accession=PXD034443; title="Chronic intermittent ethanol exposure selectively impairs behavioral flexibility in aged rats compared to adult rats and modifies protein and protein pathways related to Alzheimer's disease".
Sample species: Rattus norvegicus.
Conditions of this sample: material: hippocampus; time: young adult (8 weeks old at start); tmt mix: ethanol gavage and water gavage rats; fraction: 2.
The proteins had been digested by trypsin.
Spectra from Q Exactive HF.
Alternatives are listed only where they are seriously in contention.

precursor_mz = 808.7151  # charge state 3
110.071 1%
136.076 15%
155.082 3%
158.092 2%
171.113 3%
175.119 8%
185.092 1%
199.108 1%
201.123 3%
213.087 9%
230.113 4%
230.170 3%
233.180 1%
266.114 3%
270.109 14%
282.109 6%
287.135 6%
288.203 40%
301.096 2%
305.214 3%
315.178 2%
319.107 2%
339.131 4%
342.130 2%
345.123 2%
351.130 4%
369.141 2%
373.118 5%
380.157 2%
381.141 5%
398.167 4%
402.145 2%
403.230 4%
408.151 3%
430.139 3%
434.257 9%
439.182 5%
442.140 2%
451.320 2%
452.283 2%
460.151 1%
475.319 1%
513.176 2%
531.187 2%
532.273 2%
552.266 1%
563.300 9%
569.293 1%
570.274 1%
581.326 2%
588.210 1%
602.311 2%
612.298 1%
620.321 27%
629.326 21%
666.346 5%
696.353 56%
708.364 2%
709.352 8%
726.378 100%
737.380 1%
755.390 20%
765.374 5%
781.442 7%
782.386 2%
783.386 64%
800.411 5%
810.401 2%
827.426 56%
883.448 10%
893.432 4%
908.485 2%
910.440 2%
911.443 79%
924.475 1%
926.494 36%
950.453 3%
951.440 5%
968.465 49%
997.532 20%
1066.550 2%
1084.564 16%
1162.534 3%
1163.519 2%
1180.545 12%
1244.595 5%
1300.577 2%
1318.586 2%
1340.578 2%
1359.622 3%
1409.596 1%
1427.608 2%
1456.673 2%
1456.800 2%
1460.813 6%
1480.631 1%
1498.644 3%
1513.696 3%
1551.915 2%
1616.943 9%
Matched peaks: 175.119 (y1 +R), 288.203 (y2 +L), 403.230 (y3 +D), 532.273 (y4 +E), 629.326 (y5 +P), 726.378 (y6 +P), 827.426 (y7 +T), 926.494 (y8 +V), 997.532 (y9 +A), 1084.564 (y10 +S), 1244.595 (y11 +C(cam)), 1359.622 (y12 +D), 1456.673 (y13 +P), 1513.696 (y14 +G), 434.257 (b1 +(tmtpro)-E), 563.300 (b2 +E), 620.321 (b3 +G), 783.386 (b4 +Y), 911.443 (b5 +Q), 968.465 (b6 +G), 1180.545 (b8 +PD), 1340.578 (b9 +C(cam)), 1427.608 (b10 +S), 1498.644 (b11 +A), 158.092 (y1-NH3), 612.298 (y5-NH3), 708.364 (y6-H2O), 709.352 (y6-NH3), 810.401 (y7-NH3), 908.485 (y8-H2O), 1066.550 (y10-H2O), 602.311 (b3-H2O), 765.374 (b4-H2O), 893.432 (b5-H2O), 950.453 (b6-H2O), 951.440 (b6-NH3), 1162.534 (b8-H2O), 1163.519 (b8-NH3), 1409.596 (b10-H2O), 1480.631 (b11-H2O), 755.390 (a4), 883.448 (a5), 155.082 (internal GP), 171.113 (internal AV), 185.092 (internal PD-CO), 199.108 (internal TP), 201.123 (internal VT), 213.087 (internal PD), 270.109 (internal GPD), 301.096 (internal C(cam)SA-H2O), 319.107 (internal C(cam)SA), 342.130 (internal PED), 373.118 (internal PDC(cam)), 398.167 (internal QGPD), 430.139 (internal GPDC(cam)), 439.182 (internal PPED), 460.151 (internal PDC(cam)S), 531.187 (internal PDC(cam)SA), 552.266 (internal PPEDL), 136.076 (imm Y), 305.214 (tag ion)
What it could be:
1. (tmtpro)-EEGYQGPDC(cam)SAVTPPEDLR: 99%
Modifications: a TMTpro tag on the N-terminus and carbamidomethylation on C9
Explained intensity: 81%
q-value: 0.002
Protein match: Tenascin-R (Tnr, Q05546)
Organism: Rattus norvegicus
Peptide ends: one end was not made by the enzyme